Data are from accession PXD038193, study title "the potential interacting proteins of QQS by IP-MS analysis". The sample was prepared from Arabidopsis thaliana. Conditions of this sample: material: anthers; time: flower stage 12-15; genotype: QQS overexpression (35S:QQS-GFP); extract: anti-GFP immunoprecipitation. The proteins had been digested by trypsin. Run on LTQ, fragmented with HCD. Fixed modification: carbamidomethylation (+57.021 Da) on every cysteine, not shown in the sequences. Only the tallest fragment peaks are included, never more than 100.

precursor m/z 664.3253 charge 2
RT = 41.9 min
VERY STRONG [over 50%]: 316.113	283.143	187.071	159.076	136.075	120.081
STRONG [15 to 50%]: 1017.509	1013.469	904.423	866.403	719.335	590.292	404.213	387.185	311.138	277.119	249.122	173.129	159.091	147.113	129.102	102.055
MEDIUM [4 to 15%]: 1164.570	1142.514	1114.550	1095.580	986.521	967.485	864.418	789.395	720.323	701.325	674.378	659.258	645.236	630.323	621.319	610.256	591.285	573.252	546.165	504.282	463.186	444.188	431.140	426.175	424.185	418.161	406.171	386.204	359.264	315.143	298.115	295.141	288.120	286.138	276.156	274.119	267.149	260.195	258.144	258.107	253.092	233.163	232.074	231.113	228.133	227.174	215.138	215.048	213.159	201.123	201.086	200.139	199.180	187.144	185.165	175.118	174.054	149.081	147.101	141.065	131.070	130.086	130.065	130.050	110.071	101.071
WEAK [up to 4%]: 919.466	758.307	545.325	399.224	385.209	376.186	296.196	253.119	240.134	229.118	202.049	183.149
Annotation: 102.055 imm(E); 120.081 imm(F); 129.102 y1-H2O; 130.086 y1-NH3; 136.075 imm(Y); 147.113 y1; 260.195 y2; 283.143 a2; 286.138 internal ADV; 311.138 b2; 359.264 y3; 376.186 internal FLD; 399.224 internal ADVL; 431.140 internal DDEA; 545.325 y5; 674.378 y6; 789.395 y7; 904.423 y8; 1017.509 y9; 1164.570 y10
Suggested sequence: YFLDDEADVLK (99%)
Chemical formula: C61H90N12O21
Precursor mass error: +1.3 ppm
Backbone bonds with an ion: 9 of 10
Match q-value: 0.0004
Precursor neutral mass: 1326.636 Da
Order taken from the database: A7-D8
Likely also present: DAEFFEWQEK (2+, m/z 664.79): 187.071 b2; 276.156 y2; 316.113 b3; 404.213 y3; 590.292 y4; 719.335 y5; 866.403 y6; 1013.469 y7; 1142.514 y8